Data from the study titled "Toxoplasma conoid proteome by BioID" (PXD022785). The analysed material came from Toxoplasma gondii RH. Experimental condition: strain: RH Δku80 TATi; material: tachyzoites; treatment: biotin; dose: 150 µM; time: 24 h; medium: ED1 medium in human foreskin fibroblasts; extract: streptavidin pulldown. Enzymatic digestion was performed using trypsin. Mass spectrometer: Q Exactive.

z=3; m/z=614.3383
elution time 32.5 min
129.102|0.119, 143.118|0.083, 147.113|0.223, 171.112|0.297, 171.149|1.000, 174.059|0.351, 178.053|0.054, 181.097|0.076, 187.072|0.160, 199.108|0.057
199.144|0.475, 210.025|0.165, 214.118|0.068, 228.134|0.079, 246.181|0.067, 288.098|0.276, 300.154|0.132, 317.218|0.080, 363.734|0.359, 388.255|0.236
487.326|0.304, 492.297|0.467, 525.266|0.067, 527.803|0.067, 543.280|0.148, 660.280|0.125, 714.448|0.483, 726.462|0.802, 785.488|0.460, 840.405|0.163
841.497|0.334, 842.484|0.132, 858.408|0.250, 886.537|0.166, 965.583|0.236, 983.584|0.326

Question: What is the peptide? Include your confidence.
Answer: {"VVGTGELSDPTAVQVAAVK": "firm"}

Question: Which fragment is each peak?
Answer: 147.113 [y1 +K], 246.181 [y2 +V], 317.218 [y3 +A], 388.255 [y4 +A], 487.326 [y5 +V], 714.448 [y7 +VQ], 785.488 [y8 +A], 886.537 [y9 +T], 983.584 [y10 +P], 492.297 [y10++], 199.144 [b2 +VV], 543.280 [b6], 858.408 [b9 +LSD], 129.102 [y1-H2O], 965.583 [y10-H2O], 525.266 [b6-H2O], 840.405 [b9-H2O], 171.149 [a2], 143.118 [int(AV-CO)], 171.112 [int(AV)], 181.097 [int(PT-H2O)], 187.072 [int(GE)], 199.108 [int(PT)], 228.134 [int(VQ)], 300.154 [int(GEL)]